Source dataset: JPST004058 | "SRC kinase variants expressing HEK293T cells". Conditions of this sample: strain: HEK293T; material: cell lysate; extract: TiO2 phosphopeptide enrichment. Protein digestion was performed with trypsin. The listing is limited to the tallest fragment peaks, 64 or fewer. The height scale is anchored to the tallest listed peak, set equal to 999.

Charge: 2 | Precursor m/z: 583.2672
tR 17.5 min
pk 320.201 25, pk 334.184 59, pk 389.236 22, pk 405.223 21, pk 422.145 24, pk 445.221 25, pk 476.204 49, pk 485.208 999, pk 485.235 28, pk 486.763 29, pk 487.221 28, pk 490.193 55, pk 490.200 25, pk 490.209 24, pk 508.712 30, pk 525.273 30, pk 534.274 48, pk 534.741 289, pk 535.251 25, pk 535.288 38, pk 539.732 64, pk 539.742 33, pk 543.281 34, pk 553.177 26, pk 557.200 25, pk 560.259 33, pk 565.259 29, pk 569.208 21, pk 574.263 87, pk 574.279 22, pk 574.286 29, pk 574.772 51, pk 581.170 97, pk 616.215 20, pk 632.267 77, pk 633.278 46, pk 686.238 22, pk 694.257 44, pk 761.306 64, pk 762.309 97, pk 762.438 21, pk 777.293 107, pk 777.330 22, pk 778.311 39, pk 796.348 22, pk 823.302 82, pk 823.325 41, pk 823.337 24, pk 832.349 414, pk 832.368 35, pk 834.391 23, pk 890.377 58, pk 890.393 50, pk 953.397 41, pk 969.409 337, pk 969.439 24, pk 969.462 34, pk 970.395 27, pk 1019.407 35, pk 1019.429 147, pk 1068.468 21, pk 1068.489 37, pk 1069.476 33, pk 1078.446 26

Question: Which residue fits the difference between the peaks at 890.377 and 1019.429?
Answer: The observed gap, 129.052, agrees with the residue mass of glutamate (E), 129.043.

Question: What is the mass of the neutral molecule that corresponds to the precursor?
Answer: The value is 1164.520 Da, the product of (m/z − 1.00728) and 2.

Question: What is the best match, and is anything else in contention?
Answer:
- PVHAEY[Phospho]LEK, confident

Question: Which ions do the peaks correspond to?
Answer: 334.184 (b3), 389.236 (y3), 405.223 (b4), 476.204 (y7-18^2), 485.208 (y7^2), 534.274 (b5), 534.741 (y8^2), 557.200 (internal AEY[Phospho]L), 574.263 (precursor-18^2), 581.170 (internal HAEY[Phospho]), 632.267 (y4), 761.306 (y5), 777.293 (b6), 832.349 (y6), 890.377 (b7), 969.409 (y7), 1019.429 (b8), 1068.468 (y8)